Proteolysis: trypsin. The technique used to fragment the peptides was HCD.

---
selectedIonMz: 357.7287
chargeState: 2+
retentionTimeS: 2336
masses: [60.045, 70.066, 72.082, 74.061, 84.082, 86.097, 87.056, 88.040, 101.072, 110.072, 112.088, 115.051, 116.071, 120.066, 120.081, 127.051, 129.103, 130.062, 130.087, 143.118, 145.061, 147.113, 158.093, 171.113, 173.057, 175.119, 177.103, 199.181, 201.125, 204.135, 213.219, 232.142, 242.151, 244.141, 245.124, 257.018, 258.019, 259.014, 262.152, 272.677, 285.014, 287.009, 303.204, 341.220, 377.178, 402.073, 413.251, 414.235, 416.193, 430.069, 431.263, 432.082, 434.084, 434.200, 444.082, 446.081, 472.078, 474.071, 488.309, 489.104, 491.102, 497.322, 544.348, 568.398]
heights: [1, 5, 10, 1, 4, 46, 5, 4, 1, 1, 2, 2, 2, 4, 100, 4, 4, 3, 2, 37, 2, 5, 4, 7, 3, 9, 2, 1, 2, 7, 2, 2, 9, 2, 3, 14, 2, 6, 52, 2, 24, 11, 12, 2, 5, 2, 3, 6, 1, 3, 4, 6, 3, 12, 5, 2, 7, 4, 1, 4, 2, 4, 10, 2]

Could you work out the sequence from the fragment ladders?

The precursor ion (m/z 357.7287, charge 2+) has a neutral mass of 713.443 Da.

With water plus a proton (19.018) as the starting point, the y ladder from the C-terminus reads:
y1 147.113: +128.095 = K
y2 204.135: +57.022 = G
y3 303.204: +99.069 = V
y4 431.263: +128.059 = Q
y5 544.348: +113.085 = L/I
Last y ion to MH+: 170.10 = a gap consistent with A + V, or G + L/I

Result: [gap 170.10]LQVGK, incomplete where a mass is shown. L = Leu or Ile.

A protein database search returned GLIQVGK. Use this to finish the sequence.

- GL: calculated 170.106, observed 170.10
Peptide mass: 713.444 Da (calculated).

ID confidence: 98%
Assignments:
72.082 → V immonium
84.082 → K-NH3 immonium
86.097 → L/I immonium
101.072 → Q immonium
129.103 → y1-H2O
130.087 → y1-NH3
143.118 → a2
147.113 → y1
171.113 → b2
204.135 → y2
272.677 → y5++
303.204 → y3
341.220 → int(IQV)
413.251 → y4-H2O
414.235 → y4-NH3
431.263 → y4
544.348 → y5